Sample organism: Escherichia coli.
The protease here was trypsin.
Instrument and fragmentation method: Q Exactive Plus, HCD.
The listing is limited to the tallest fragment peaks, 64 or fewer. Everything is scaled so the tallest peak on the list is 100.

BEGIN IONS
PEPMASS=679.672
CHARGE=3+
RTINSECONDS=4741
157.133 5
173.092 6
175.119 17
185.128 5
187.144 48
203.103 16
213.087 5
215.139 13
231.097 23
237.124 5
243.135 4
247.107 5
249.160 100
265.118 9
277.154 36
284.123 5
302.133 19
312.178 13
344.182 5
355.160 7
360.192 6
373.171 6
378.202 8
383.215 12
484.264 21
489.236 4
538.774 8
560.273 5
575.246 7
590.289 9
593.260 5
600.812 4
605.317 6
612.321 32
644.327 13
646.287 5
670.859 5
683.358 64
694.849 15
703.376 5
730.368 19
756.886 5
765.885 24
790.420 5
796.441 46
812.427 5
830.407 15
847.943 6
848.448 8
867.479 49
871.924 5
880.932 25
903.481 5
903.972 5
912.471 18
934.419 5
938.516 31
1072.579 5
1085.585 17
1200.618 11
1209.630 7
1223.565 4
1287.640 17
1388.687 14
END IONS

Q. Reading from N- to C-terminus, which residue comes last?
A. Residue: arginine (R).

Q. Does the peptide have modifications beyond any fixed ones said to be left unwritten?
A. No modifications to list.

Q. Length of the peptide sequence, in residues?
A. Peptide length = 19 residues.

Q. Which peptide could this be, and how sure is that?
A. LYTEAATSDFAALAQTAHR, 99%

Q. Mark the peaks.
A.
175.119: y(1) +R
312.178: y(2) +H
383.215: y(3) +A
484.264: y(4) +T
612.321: y(5) +Q
683.358: y(6) +A
796.441: y(7) +L
867.479: y(8) +A
938.516: y(9) +A
1085.585: y(10) +F
1200.618: y(11) +D
600.812: y(11) 2+
1287.640: y(12) +S
644.327: y(12) 2+
1388.687: y(13) +T
694.849: y(13) 2+
730.368: y(14) 2+ +A
765.885: y(15) 2+ +A
830.407: y(16) 2+ +E
880.932: y(17) 2+ +T
277.154: b(2) +LY
378.202: b(3) +T
756.886: y(15)-H2O 2+
871.924: y(17)-H2O 2+
360.192: b(3)-H2O
489.236: b(4)-H2O
560.273: b(5)-H2O
934.419: b(9)-H2O
1223.565: b(12)-H2O
249.160: a(2)
157.133: internal AL-CO
173.092: internal AT
185.128: internal AL
203.103: internal TE-CO
213.087: internal TE-H2O
231.097: internal TE
237.124: internal YT-CO
247.107: internal YT-H2O
265.118: internal YT
284.123: internal TEA-H2O
302.133: internal TEA
373.171: internal TEAA

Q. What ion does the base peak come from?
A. The ion observed at m/z 249.160 is a(2). It represents the first 2 residues (LY), charge 1+, minus CO.